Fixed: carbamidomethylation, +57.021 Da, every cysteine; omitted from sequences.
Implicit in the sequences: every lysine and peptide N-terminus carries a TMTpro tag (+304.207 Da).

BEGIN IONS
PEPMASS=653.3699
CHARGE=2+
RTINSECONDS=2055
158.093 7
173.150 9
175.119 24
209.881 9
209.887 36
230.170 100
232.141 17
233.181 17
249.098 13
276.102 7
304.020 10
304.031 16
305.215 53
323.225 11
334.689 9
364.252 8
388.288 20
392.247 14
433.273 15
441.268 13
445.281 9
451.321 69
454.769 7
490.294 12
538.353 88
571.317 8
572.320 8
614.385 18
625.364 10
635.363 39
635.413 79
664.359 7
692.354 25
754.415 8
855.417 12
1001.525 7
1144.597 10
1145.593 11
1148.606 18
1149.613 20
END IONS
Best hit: SGGGEYK
Match confidence: 95%
Modifications: only the fixed ones
Elemental formula: C45[13C]14H94N10[15N]4O18
Theoretical neutral mass: 1304.7222 Da
Intensity explained: 23%
Backbone bonds with an ion: 3 of 6
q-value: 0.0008
Observed mass: 1304.725 Da
Specificity: one end was not made by the enzyme
Order not shown by the fragments: G2-E5
Explained peaks:
| m/z | ion |
|---|---|
| 305.215 | cleaved tag |
| 364.252 | a1 |
| 392.247 | b1 |
| 451.321 | y1 |
| 614.385 | y2 |
| 664.359 | a5 |
| 692.354 | b5 |
| 855.417 | b6 |

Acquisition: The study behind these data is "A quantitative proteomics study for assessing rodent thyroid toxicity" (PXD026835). The sample was obtained from Rattus norvegicus. The proteins were cleaved with trypsin. The peptide ions were fragmented by HCD; the mass spectrometer was Q Exactive HF.